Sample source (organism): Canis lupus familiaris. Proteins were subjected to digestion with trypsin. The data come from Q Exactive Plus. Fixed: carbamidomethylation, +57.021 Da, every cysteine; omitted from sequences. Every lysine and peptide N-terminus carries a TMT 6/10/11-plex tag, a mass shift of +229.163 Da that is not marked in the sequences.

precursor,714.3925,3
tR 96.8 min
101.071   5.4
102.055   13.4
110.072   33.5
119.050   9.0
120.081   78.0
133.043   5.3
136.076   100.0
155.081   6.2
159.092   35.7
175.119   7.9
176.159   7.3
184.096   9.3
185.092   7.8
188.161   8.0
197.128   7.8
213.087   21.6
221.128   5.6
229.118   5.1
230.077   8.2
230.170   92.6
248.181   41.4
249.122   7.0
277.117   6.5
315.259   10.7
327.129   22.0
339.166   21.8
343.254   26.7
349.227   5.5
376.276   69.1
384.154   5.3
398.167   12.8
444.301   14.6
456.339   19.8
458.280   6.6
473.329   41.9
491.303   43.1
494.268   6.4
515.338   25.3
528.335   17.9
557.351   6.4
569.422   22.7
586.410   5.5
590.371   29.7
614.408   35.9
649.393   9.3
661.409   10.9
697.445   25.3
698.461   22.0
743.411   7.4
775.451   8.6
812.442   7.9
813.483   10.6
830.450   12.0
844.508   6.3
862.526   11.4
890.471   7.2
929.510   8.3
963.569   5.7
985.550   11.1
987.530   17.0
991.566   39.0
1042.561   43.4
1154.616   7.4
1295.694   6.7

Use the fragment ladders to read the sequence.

Precursor m/z 714.3925 at 3+ works out to 2140.156 Da neutral mass.

Reading from the C-terminal end, the y series starts at water plus a proton (19.018):
y1 376.276: +357.258 = K(+229.16)
y2 491.303: +115.027 = D
y3 590.371: +99.068 = V
y4 661.409: +71.038 = A
y5 775.451: +114.042 = N
y6 890.471: +115.020 = D
y7 987.530: +97.059 = P
Remaining mass between the last y ion and MH+: 1153.63 = an unread stretch

Stepping through the b ions from the N-terminus, beginning from a proton (1.007):
b1 343.254: +342.247 = L/I with the terminal +229.16
b2 444.301: +101.047 = T
b3 515.338: +71.037 = A
b4 614.408: +99.070 = V
b6 862.526: +248.118 = a gap that fits F + T (order open)
b7 991.566: +129.040 = E

From b 991.566, y 987.530 and the neutral mass: 163.07 = Y

The steps fix LTAV{248.118}EYPDNAVDK, where a mass stands for residues that they leave open. L stands for leucine or isoleucine, which have the same mass.

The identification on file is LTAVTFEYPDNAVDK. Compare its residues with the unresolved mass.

- TF: calculated 248.116, observed 248.118
Calculated mass 2140.146 Da; observed 2140.156 Da.

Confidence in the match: 0.99
Fragment annotation: 376.276 (y1 +K) | 491.303 (y2 +D) | 590.371 (y3 +V) | 661.409 (y4 +A) | 775.451 (y5 +N) | 890.471 (y6 +D) | 987.530 (y7 +P) | 494.268 (y7++) | 343.254 (b1 +L) | 444.301 (b2 +T) | 515.338 (b3 +A) | 614.408 (b4 +V) | 862.526 (b6 +TF) | 991.566 (b7 +E) | 697.445 (b5-H2O) | 844.508 (b6-H2O) | 315.259 (a1) | 586.410 (a4) | 963.569 (a7) | 185.092 (int. PD-CO) | 213.087 (int. PD) | 221.128 (int. TF-CO) | 230.077 (int. DN) | 249.122 (int. TF) | 277.117 (int. FE) | 327.129 (int. PDN) | 398.167 (int. PDNA) | 102.055 (immonium E) | 120.081 (immonium F) | 136.076 (immonium Y) | 230.170 (intact tag)